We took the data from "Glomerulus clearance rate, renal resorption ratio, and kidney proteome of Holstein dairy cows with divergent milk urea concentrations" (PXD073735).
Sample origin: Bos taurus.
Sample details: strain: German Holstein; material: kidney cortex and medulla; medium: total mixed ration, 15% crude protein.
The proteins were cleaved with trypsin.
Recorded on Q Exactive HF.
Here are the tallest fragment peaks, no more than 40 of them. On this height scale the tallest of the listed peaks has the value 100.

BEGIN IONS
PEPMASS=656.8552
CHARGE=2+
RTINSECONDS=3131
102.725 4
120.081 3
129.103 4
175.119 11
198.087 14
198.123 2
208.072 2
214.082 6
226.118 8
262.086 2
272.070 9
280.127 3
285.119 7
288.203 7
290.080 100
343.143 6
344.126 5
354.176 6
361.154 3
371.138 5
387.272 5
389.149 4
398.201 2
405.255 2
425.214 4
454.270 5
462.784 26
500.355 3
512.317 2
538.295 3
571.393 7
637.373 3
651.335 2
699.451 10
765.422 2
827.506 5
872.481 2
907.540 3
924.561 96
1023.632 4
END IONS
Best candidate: (+27.99)-NM(+15.99)VPQQALVIR - 0.85; else another sequence or form - 0.15
Modified residues: formylation on the N-terminus and oxidation on M2
Theoretical neutral mass: 1311.6969 Da
Mass error: -0.8 ppm
Intensity explained: 83%
Bond coverage: 9 of 10
Ion assignments: y1 175.119; y2 288.203; y3 387.272; y4 500.355; y5 571.393; y6 699.451; y7 827.506; y8 924.561; y8^2+ 462.784; y9 1023.632; y9^2+ 512.317; b2 290.080; b3 389.149; y8-NH3 907.540; y8-NH3^2+ 454.270; b2-H2O 272.070; b3-H2O 371.138; a2 262.086; a3 361.154; int PQ-CO 198.123; int PQ 226.118; int PQQ 354.176; int PQQA 425.214; int PQQAL 538.295